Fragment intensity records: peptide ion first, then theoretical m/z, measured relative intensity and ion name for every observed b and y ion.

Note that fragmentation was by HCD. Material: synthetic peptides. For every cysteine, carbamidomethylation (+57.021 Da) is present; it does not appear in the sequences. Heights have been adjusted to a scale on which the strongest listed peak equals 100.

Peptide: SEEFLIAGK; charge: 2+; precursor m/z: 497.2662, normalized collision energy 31
> (147.113, 100%) = y1
> (204.134, 16%) = y2
> (217.082, 62%) = b2
> (275.171, 51%) = y3
> (346.124, 13%) = b3
> (388.255, 22%) = y4
> (493.193, 4%) = b4
> (501.340, 17%) = y5
> (648.408, 24%) = y6
> (777.451, 37%) = y7
> (847.420, 1%) = b8
> (906.493, 1%) = y8

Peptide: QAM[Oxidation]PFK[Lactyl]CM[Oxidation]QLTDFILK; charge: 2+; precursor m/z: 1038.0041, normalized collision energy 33
> (147.113, 54%) = y1
> (200.103, 62%) = b2
> (260.197, 100%) = y2
> (347.138, 81%) = b3
> (373.281, 30%) = y3
> (520.349, 65%) = y4
> (591.260, 9%) = b5
> (635.376, 26%) = y5
> (736.424, 64%) = y6
> (791.376, 11%) = b6
> (849.508, 28%) = y7
> (977.567, 21%) = y8
> (1124.602, 15%) = y9

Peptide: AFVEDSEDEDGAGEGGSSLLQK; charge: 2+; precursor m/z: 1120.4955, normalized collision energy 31
> (147.113, 16%) = y1
> (219.113, 100%) = b2
> (275.171, 26%) = y2
> (318.181, 58%) = b3
> (388.255, 41%) = y3
> (447.224, 20%) = b4
> (501.340, 21%) = y4
> (562.251, 20%) = b5
> (588.372, 23%) = y5
> (649.283, 6%) = b6
> (675.404, 18%) = y6
> (732.425, 7%) = y7
> (778.325, 8%) = b7
> (789.446, 61%) = y8
> (893.352, 5%) = b8
> (918.489, 20%) = y9
> (975.511, 63%) = y10
> (1022.395, 11%) = b9
> (1046.548, 20%) = y11
> (1103.569, 71%) = y12
> (1137.422, 1%) = b10
> (1194.443, 3%) = b11
> (1218.596, 43%) = y13
> (1322.502, 2%) = b13
> (1347.639, 13%) = y14
> (1451.544, 2%) = b14
> (1462.666, 22%) = y15
> (1591.708, 7%) = y16
> (1678.740, 15%) = y17
> (1793.767, 3%) = y18
> (1922.810, 10%) = y19